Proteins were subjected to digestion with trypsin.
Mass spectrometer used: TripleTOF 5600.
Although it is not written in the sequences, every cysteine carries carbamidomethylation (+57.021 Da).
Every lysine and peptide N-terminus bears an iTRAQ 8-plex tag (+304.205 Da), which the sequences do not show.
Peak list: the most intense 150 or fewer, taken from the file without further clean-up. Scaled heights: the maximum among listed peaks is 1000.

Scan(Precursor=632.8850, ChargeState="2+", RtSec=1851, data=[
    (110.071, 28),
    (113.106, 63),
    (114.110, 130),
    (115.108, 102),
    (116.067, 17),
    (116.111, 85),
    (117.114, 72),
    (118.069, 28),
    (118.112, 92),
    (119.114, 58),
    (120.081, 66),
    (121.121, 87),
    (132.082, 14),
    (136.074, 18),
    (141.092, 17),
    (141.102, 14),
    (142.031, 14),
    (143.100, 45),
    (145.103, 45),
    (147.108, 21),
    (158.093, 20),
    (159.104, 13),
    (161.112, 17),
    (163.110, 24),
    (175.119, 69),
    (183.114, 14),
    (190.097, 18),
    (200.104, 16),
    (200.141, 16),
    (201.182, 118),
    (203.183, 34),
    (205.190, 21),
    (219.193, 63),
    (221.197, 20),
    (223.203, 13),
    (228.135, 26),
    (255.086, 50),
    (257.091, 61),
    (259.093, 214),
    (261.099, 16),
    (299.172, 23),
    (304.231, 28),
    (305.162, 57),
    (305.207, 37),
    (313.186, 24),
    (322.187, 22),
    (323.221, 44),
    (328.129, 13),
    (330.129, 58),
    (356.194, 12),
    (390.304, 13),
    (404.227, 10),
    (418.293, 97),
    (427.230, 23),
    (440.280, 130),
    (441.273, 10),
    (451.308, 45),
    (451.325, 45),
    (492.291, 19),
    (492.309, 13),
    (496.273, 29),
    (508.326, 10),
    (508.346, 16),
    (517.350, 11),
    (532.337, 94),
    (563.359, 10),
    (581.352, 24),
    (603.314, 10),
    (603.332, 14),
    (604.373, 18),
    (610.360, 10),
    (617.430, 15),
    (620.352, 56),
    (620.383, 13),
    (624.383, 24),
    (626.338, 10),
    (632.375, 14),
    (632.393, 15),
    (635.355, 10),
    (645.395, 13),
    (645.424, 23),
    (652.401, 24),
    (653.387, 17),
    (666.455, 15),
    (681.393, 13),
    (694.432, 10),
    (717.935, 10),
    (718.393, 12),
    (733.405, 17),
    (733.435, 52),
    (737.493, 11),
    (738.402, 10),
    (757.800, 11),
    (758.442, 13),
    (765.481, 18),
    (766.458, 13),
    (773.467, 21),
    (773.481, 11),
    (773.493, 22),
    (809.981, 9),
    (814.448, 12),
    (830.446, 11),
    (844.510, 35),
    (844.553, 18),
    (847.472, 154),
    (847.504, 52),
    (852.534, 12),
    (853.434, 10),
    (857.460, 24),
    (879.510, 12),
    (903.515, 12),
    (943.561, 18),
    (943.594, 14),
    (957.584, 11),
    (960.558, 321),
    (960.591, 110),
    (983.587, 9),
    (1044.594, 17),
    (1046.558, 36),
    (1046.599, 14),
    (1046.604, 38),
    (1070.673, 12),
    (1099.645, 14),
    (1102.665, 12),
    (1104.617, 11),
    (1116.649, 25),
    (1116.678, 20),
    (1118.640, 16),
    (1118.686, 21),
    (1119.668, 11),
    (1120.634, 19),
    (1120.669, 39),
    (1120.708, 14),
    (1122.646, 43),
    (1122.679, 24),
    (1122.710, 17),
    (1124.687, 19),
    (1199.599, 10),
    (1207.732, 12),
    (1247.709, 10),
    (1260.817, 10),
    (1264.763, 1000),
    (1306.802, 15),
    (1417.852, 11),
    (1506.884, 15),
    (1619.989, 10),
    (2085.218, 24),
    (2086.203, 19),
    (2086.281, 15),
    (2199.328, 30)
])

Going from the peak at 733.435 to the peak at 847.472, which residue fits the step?
That is a gap of 114.037, so it matches asparagine (N) (residue mass 114.043).

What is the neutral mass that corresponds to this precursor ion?
The neutral mass is 1263.755 Da, from (m/z − 1.00728) × 2.

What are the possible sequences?
LNIQAVFR
Posterior probability: 99%

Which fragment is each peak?
1264.763 is p | 847.472 is y7 | 114.110 is reporter | 115.108 is reporter | 418.293 is b1 | 532.337 is b2 | 118.112 is reporter | 121.121 is reporter | 116.111 is reporter | 117.114 is reporter | 175.119 is y1 | 113.106 is reporter | 119.114 is reporter | 305.162 is y2-17 | 620.352 is y5 | 733.435 is y6 | 844.510 is b5 | 624.383 is p-17^2 | 645.424 is b3 | 322.187 is y2 | 773.493 is b4 | 158.093 is y1-17 | 492.291 is y4 | 617.430 is a3 | 943.594 is b6 | 603.332 is y5-17 | 390.304 is a1 | 830.446 is y7-17 | 404.227 is y3-17

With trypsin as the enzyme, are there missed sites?
Zero.

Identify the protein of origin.
acetylglutamate kinase (Ahy_B08g089610, A0A444XYC4), residues 137 to 144 (not unique: other genes encoding it, 1).

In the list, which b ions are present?
b1, b2, b3, b4, b5 and b6.

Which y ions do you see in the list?
y1, y2, y4, y5, y6 and y7.